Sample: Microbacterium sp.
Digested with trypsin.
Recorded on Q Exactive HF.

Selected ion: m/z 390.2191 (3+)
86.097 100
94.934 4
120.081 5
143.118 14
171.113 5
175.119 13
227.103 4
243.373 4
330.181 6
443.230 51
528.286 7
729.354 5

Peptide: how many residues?
Number of residues: 10.

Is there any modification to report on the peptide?
No modifications to list.

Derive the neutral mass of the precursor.
Neutral mass = 3 × (m/z − 1.00728) = 1167.635 Da.

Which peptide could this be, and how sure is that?
1. LGIPEAERQR 99%

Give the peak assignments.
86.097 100 imm L/I
94.934 4 ?
120.081 5 ?
143.118 14 a2
171.113 5 b2
175.119 13 y1
227.103 4 int(PE)
243.373 4 ?
330.181 6 y5(2+)
443.230 51 y7(2+)
528.286 7 y9(2+)
729.354 5 ?

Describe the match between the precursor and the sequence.
The error is -0.5 ppm, given a calculated m/z of 390.2193.

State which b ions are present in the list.
b2.

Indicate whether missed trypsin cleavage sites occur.
Number missed: 1, directly after R8.

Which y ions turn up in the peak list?
y1, y5, y7 and y9.